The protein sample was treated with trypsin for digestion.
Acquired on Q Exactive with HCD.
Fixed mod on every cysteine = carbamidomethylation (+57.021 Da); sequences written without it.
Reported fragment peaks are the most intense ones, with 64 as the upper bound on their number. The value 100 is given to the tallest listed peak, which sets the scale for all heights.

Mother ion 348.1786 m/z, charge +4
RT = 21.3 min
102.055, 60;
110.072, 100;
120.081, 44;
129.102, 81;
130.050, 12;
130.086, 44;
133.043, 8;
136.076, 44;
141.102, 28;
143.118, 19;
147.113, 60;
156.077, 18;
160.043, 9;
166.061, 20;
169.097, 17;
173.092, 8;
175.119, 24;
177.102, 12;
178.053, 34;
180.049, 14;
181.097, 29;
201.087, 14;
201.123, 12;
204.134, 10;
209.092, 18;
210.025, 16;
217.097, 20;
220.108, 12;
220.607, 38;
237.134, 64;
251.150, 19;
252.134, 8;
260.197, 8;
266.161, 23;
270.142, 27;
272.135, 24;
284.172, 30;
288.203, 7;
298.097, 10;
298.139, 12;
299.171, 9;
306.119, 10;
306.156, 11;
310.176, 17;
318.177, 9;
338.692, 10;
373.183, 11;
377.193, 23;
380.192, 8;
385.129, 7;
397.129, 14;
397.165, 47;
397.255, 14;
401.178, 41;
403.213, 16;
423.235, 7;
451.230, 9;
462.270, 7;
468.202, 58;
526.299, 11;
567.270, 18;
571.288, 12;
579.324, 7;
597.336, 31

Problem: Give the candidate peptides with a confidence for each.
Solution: VHCAVEPAELHK
Match confidence: confident, 99%

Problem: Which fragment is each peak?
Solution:
Imm-E 102.055
Imm-H 110.072
y(1)-18 129.102
y(1)-17 130.086
Imm-C(cam) 133.043
y(1) 147.113
b(2) 237.134
y(2)-18 266.161
y(2) 284.172
internal EPA 298.139
y(5)^2 299.171
y(6)-18^2 338.692
internal ELH 380.192
b(3) 397.165
y(3) 397.255
y(7)-18^2 403.213
internal AELH 451.230
b(4) 468.202
y(4) 526.299
b(5) 567.270
y(5)-18 579.324
y(5) 597.336

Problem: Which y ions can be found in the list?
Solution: y1, y2, y3, y4 and y5.

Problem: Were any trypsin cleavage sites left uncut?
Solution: No, none.

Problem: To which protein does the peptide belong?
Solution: Methanethiol oxidase (A0A1I8HDK9), residues 116 to 127.